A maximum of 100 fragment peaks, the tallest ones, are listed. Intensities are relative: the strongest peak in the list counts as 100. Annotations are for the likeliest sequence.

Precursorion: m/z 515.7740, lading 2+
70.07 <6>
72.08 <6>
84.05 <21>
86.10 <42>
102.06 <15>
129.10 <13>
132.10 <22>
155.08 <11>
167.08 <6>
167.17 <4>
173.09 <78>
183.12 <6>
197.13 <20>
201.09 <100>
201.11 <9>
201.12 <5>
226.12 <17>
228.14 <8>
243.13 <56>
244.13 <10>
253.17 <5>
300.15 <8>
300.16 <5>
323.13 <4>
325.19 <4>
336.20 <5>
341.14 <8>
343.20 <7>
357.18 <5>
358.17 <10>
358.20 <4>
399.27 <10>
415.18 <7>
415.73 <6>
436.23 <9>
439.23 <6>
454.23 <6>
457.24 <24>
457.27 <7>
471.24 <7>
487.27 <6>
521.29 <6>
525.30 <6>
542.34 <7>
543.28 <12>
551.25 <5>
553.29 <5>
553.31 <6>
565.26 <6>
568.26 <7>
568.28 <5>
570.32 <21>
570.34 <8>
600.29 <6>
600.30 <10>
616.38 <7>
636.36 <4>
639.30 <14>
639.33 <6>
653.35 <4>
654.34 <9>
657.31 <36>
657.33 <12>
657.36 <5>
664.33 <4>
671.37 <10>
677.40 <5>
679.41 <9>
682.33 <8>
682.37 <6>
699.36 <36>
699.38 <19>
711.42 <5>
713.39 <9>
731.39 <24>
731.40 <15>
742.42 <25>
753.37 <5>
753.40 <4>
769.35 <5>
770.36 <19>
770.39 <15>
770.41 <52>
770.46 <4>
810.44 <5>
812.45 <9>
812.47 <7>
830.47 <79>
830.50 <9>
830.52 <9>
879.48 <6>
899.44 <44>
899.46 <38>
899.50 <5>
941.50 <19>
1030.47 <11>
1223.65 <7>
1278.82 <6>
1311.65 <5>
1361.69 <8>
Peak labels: 72.08 imm. V, 84.05 imm. E-H2O, 86.10 imm. L/I, 102.06 imm. E, 132.10 y1, 173.09 a2, 201.09 b2, 228.14 internal NI, 243.13 y2-H2O, 244.13 internal DK, 300.15 b3, 343.20 internal VDK, 357.18 internal NIE, 358.17 internal DKN, 415.18 b4, 415.73 y7++, 457.24 internal VDKN, 471.24 y4-NH3, 543.28 b5, 616.38 y5, 639.30 b6-H2O, 657.33 b6, 713.39 y6-H2O, 731.39 y6, 753.37 b7-NH3, 770.41 b7, 812.45 y7-H2O, 830.47 y7, 899.44 b8, 941.50 y8-H2O
Best hit: AEVDKNIEL
Est. probability: 0.99
Mods: none | Formula: C44H75N11O17 | Share of listed intensity explained: 53% | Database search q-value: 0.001 | From protein: Tumor susceptibility gene 101 protein (TSG101, Q99816) | Organism: Homo sapiens | Neutral mass: 1029.533 Da | Stretches of unproven order: A1-E2

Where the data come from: Organism(s): Homo sapiens. Experimental condition: strain: LCL 721.220; material: B-lymphoblast cell line; genotype: HLA-B*44:05 W147A mutant with tapasin; extract: MHC class I immunoaffinity purified peptides, acid eluted; fraction: 3. Undigested sample; no protease applied. Note that the instrument was TripleTOF 5600.